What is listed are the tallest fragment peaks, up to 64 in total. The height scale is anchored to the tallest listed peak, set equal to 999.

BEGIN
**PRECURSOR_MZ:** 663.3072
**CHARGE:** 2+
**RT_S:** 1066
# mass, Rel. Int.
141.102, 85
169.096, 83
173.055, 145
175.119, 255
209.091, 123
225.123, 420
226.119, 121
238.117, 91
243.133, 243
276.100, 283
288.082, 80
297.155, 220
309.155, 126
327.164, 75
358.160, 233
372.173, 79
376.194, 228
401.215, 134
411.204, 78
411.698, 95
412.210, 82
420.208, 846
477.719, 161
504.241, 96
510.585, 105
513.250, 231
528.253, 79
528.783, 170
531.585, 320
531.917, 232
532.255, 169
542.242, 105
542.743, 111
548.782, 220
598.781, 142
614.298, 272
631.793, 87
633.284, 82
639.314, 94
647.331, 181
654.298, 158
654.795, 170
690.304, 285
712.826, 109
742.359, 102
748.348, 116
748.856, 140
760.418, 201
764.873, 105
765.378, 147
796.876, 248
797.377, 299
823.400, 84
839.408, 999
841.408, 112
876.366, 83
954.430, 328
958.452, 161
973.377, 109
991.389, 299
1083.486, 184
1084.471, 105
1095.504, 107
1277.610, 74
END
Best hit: [+42.0106]-SLEDPQTHSNR (prob. 99%)
Mass error: -0.7 ppm
Explained intensity: 49%
Bonds covered: 9 of 10
Protein's organism: Homo sapiens
Precursor neutral mass: 1324.600 Da
Residues whose order the peaks leave open: S9-N10
Labelled peaks: 839.408 y7 | 420.208 y7^2 | 225.123 b2-H2O | 954.430 y8 | 614.298 y5 | 175.119 y1 | 243.133 b2 | 358.160 internal LED | 513.250 y4 | 376.194 y3 | 1083.486 y9 | 654.795 prec-NH3^2 | 477.719 y8^2 | 654.298 prec-H2O^2 | 598.781 y10^2 | 309.155 internal PQT-H2O | 226.119 internal PQ | 542.743 y9^2 isotope | 542.242 y9^2 | 742.359 y6 | 411.698 y7-NH3^2 | 372.173 b3 | 411.204 y7-H2O^2 | 327.164 internal PQT

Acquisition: Biological source: Homo sapiens. Experimental condition: run type: fraction series; strain: Jurkat; material: cell lysate; extract: ubiquitinated peptides (COFRADIC enrichment); method: Q Exactive. Precursor fragmentation: HCD.